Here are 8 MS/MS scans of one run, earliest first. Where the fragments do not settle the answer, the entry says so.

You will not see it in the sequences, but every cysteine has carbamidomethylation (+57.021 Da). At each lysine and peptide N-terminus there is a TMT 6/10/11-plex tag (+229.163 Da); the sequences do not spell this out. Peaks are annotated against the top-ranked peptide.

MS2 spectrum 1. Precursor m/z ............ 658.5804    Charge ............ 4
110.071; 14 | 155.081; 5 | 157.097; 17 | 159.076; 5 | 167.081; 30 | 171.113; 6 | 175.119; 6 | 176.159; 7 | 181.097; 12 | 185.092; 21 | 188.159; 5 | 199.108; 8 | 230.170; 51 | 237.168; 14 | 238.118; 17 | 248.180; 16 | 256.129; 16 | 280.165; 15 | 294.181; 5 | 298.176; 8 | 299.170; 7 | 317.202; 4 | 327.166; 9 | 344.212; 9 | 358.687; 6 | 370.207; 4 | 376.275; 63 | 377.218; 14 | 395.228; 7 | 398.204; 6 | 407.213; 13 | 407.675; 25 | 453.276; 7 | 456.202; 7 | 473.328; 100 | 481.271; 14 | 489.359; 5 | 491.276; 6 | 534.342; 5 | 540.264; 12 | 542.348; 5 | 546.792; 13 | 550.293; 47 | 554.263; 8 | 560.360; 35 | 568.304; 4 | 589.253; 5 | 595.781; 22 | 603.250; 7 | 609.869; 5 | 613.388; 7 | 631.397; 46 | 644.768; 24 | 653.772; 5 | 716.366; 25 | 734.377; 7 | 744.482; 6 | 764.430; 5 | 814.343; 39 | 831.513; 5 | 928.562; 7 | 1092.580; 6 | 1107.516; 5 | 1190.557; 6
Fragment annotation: {"y1": 376.275, "y2": 473.328, "y2(2+)": 237.168, "y3": 560.360, "y4": 631.397, "y5": 744.482, "y6": 831.513, "y7": 928.562, "b1": 344.212, "b2": 481.271, "b8(2+)": 603.250, "b9(2+)": 653.772, "y3-H2O": 542.348, "y4-H2O": 613.388, "b3-H3PO4": 550.293, "b5-H3PO4": 814.343, "b5-H3PO4(2+)": 407.675, "b6-H3PO4(2+)": 456.202, "b8-H3PO4": 1107.516, "b8-H3PO4(2+)": 554.263, "b9-H2O(2+)": 644.768, "a2": 453.276, "int PS-CO": 157.097, "int TG": 159.076, "int PS-H2O": 167.081, "int TP-CO": 171.113, "int TP-H2O": 181.097, "int PS": 185.092, "int TP": 199.108, "int PTG-H2O": 238.118, "int PTG": 256.129, "int PVT-H2O": 280.165, "int PPV": 294.181, "int PVT": 298.176, "int PTGA": 327.166, "int PPVT": 395.228, "int PTGAA": 398.204, "Imm-H": 110.071, "intact tag": 230.170}
Putative IDs:
#1 NHS(ph)PS(ph)PPVTPTGAAPSLASPK, probability 0.99

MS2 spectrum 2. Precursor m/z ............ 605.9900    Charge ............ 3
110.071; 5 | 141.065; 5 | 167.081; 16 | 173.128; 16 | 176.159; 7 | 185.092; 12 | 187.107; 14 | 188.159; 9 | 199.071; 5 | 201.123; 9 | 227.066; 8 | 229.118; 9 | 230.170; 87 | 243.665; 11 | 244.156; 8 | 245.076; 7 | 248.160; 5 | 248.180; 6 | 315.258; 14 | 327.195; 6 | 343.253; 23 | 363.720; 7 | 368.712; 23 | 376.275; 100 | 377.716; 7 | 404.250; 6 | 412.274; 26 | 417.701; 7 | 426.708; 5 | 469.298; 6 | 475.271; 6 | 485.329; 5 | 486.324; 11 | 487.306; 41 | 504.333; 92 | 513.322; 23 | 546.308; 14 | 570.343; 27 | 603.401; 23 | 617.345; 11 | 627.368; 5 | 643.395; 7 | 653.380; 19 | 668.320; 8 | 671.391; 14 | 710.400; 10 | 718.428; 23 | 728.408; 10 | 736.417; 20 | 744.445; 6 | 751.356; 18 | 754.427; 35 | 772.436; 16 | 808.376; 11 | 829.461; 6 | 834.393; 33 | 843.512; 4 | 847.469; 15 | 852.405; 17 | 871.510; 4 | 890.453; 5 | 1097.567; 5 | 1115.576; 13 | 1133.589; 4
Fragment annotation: {"y1": 376.275, "y2": 504.333, "y3": 603.401, "y4": 718.428, "y5": 847.469, "b1": 343.253, "b4": 668.320, "y2-H2O": 486.324, "y2-NH3": 487.306, "y2-NH3(2+)": 244.156, "y5-H2O": 829.461, "b2-H3PO4": 412.274, "b3-H3PO4": 513.322, "b4-H3PO4": 570.343, "b5-H3PO4": 671.391, "b5-H2O": 751.356, "b6-H3PO4": 772.436, "b6-H2O": 852.405, "b7-H3PO4": 871.510, "b9-H3PO4": 1115.576, "a1": 315.258, "int TV-CO": 173.128, "int TV": 201.123, "int ED-H2O": 227.066, "int VE": 229.118, "int ED": 245.076, "intact tag": 230.170}
Putative IDs:
#1 LS(ph)TGTTVEDVQK, probability 0.90
#2 LST(ph)GTTVEDVQK, probability 0.10

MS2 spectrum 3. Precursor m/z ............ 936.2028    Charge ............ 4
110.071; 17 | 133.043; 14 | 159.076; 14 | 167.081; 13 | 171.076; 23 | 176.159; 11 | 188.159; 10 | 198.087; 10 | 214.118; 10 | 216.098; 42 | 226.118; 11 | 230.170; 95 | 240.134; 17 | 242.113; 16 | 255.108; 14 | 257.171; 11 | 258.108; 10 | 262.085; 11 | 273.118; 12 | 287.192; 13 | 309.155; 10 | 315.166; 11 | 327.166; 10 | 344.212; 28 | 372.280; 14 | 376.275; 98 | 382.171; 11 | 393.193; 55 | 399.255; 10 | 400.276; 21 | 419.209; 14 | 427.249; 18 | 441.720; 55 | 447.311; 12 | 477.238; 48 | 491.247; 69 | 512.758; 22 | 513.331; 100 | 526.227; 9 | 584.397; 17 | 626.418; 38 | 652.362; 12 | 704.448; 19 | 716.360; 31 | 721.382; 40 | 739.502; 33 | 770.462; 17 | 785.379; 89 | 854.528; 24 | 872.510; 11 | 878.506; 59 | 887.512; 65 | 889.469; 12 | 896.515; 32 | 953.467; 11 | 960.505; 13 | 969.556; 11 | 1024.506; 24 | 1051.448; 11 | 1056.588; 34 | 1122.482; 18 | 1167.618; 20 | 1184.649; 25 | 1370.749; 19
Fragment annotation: {"y1": 376.275, "y2": 513.331, "y2(2+)": 257.171, "y3": 626.418, "y4": 739.502, "y5": 854.528, "y6": 969.556, "y7": 1056.588, "y8": 1184.649, "y10": 1370.749, "b1": 344.212, "b2": 491.247, "b4": 716.360, "b7": 1051.448, "b8": 1122.482, "y8-NH3": 1167.618, "b2-CH4SO": 427.249, "b4-CH4SO": 652.362, "b5-H3PO4": 785.379, "b7-H3PO4": 953.467, "b8-H3PO4": 1024.506, "int TG": 159.076, "int NT-H2O": 198.087, "int VN": 214.118, "int NT": 216.098, "int PQ": 226.118, "int PAA": 240.134, "int NTG-H2O": 255.108, "int CT": 262.085, "int NTG": 273.118, "int VNT": 315.166, "Imm-H": 110.071, "Imm-C(cam)": 133.043, "intact tag": 230.170}
Putative IDs:
#1 NM(ox)PQS(ph)PAAVNTGVSTSAACTTSVQSDDLLHK, probability 0.99

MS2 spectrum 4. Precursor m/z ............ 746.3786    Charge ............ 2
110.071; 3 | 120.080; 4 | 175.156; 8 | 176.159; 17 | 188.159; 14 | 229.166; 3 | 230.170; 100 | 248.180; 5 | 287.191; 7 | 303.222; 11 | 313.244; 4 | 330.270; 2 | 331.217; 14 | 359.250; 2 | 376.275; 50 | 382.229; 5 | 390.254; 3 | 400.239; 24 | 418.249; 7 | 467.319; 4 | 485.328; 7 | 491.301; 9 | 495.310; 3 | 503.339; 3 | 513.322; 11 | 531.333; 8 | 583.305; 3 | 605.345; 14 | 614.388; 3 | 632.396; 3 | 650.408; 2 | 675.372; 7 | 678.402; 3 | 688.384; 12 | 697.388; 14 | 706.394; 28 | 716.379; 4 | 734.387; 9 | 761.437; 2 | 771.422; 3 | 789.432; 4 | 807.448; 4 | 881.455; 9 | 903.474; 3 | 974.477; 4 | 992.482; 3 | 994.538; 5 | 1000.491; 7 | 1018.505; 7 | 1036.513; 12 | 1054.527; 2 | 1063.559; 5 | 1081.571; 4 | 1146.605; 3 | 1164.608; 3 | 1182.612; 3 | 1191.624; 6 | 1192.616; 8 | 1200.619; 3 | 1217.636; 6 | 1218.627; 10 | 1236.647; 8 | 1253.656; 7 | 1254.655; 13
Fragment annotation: {"y1": 376.275, "y2": 491.301, "y3": 605.345, "y4": 734.387, "y5": 881.455, "y6": 994.538, "b1": 331.217, "y1-NH3": 359.250, "y4-H2O": 716.379, "y7-H3PO4": 1063.559, "b2-H3PO4": 400.239, "b3-H3PO4": 513.322, "b5-H3PO4": 789.432, "b6-H3PO4": 903.474, "b7-H3PO4": 1018.505, "a1": 303.222, "a3": 583.305, "p-H3PO4(2+)": 697.388, "Imm-F": 120.080, "intact tag": 230.170}
Putative IDs:
#1 TS(ph)LFENDK, probability 0.98

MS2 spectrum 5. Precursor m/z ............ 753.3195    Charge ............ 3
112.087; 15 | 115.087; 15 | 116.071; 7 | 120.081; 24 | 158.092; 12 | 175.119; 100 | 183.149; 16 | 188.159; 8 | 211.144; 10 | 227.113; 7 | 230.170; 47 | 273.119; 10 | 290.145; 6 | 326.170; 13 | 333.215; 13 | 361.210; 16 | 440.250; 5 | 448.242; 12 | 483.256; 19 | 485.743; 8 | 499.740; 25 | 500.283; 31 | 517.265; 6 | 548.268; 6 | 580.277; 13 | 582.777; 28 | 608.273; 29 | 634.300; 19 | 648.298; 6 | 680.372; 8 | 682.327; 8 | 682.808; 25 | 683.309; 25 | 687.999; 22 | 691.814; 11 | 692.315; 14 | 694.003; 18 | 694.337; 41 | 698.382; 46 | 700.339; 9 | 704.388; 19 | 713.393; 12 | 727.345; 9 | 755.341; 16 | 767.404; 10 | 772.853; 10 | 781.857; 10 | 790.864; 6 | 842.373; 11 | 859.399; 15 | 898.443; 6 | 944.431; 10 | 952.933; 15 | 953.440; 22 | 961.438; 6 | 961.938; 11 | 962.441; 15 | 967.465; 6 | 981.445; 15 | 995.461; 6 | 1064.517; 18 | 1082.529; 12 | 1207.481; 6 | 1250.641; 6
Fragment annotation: {"y1": 175.119, "y2": 290.145, "y4": 500.283, "y6": 698.382, "b1": 361.210, "b2": 448.242, "b3": 608.273, "b4": 755.341, "b5": 842.373, "b6(2+)": 499.740, "b7(2+)": 548.268, "y1-NH3": 158.092, "y2-NH3": 273.119, "y4-NH3": 483.256, "y6-H2O": 680.372, "y7-H3PO4": 767.404, "y8-H3PO4": 898.443, "b6-NH3": 981.445, "b8-H3PO4(2+)": 582.777, "b9-H3PO4(2+)": 648.298, "a1": 333.215, "a3": 580.277, "a4": 727.345, "int PL-CO": 183.149, "int PL": 211.144, "int PLD": 326.170, "Imm-R-NH3": 112.087, "Imm-F": 120.081, "intact tag": 230.170}
Putative IDs:
#1 MSCFSRPS(ph)MS(ph)PTPLDR, probability 0.90
#2 MSCFSRPS(ph)MSPT(ph)PLDR, probability 0.05

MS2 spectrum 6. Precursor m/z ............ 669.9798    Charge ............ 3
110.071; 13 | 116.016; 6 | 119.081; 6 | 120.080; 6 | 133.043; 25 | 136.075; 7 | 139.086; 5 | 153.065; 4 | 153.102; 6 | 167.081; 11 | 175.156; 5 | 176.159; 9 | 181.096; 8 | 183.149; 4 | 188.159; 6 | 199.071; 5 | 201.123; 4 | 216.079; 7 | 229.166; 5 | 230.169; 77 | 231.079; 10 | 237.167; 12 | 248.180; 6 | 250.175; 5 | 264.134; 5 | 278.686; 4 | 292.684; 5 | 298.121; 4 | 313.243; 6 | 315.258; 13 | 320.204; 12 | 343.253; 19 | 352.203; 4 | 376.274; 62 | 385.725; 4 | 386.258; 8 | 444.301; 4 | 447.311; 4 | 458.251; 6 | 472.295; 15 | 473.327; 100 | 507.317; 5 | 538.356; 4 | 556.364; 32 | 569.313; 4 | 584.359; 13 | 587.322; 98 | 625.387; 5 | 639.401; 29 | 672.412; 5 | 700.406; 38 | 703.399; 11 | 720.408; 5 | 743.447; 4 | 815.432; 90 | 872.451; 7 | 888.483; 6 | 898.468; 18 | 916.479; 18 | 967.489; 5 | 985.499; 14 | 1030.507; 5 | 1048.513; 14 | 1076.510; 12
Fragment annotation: {"y1": 376.274, "y2": 473.327, "y2(2+)": 237.167, "b1": 343.253, "b2": 472.295, "b3": 587.322, "b4": 700.406, "b5": 815.432, "b6": 916.479, "b7": 1076.510, "y3-H3PO4": 556.364, "y3-H3PO4(2+)": 278.686, "y4-H3PO4": 703.399, "y4-H3PO4(2+)": 352.203, "b3-H2O": 569.313, "b6-H2O": 898.468, "a1": 315.258, "a2": 444.301, "a4": 672.412, "a6": 888.483, "a7": 1048.513, "Imm-C(cam)": 133.043, "intact tag": 230.169}
Putative IDs:
#1 LEDLDTCMM(ox)T(ph)PK, probability 0.98

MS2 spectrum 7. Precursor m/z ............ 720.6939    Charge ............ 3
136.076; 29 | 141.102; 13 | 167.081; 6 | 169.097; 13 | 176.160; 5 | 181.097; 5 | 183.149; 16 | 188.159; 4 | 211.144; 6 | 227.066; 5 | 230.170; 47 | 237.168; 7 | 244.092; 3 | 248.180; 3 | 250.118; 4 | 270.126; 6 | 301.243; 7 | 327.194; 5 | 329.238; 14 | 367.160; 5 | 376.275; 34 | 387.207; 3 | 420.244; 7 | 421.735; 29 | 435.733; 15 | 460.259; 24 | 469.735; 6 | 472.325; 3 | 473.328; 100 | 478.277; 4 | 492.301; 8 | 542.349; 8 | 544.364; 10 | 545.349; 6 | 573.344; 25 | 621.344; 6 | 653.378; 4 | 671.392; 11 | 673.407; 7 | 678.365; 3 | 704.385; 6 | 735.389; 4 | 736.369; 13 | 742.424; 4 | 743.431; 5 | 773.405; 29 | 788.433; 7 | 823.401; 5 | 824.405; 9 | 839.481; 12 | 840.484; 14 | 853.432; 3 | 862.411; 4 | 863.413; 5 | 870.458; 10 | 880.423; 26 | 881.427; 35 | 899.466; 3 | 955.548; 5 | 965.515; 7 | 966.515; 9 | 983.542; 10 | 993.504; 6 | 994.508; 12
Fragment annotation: {"y1": 376.275, "y2": 473.328, "y2(2+)": 237.168, "y3": 544.364, "y4": 673.407, "y5": 788.433, "b2": 460.259, "b3": 573.344, "b4": 704.385, "y6-NH3": 899.466, "b5-H3PO4": 773.405, "b6-H3PO4": 870.458, "b7-H3PO4": 983.542, "a3": 545.349, "int AP-CO": 141.102, "int AP": 169.097, "int PL-CO": 183.149, "int PL": 211.144, "int QD": 244.092, "Imm-Y": 136.076, "intact tag": 230.170}
Putative IDs:
#1 TEIMS(ph)PLYQDEAPK, probability 0.99

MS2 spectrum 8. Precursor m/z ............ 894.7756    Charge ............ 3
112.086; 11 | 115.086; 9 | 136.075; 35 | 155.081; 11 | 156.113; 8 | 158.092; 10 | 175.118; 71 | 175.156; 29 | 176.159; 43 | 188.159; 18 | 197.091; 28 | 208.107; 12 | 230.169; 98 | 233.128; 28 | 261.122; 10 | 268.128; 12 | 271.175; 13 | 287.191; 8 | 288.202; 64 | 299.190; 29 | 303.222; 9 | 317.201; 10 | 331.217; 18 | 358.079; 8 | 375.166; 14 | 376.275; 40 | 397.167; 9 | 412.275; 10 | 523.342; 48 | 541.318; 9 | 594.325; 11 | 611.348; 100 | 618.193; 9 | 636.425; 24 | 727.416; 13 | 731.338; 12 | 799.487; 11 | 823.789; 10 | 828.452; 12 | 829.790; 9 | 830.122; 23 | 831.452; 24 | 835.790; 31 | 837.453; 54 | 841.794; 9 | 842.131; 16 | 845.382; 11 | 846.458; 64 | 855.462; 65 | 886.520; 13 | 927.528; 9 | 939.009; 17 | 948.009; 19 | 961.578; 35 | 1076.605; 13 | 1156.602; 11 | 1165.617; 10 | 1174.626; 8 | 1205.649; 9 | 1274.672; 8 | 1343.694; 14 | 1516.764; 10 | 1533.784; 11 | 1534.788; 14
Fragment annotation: {"y1": 175.118, "y2": 288.202, "y5": 611.348, "b1": 397.167, "y1-NH3": 158.092, "y2-NH3": 271.175, "y5-NH3": 594.325, "b2-H3PO4": 412.275, "b3-H3PO4": 541.318, "b5-H3PO4": 727.416, "b7-H3PO4": 927.528, "b10-H2O": 1274.672, "Imm-R-NH3": 112.086, "intact tag": 230.169}
Putative IDs:
#1 S(ph)LESVLSLGPRPTGGGSS(ph)PPEIR, probability 0.55
#2 SLES(ph)VLSLGPRPTGGGSS(ph)PPEIR, probability 0.10
#3 S(ph)LESVLSLGPRPTGGGS(ph)SPPEIR, probability 0.10
#4 S(ph)LESVLSLGPRPT(ph)GGGSSPPEIR, probability 0.05

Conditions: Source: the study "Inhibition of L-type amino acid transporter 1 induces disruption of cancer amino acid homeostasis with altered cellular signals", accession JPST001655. The biological source of the sample is Homo sapiens. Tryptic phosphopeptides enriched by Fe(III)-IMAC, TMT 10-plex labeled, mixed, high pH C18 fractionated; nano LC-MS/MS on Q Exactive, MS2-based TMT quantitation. The sample: material: biliary tract cancer cells; strain: KKU-213; time: 30 min; extract: Fe(III)-IMAC phosphopeptide enrichment. The sample was digested using trypsin. Mass spectrometer: Q Exactive.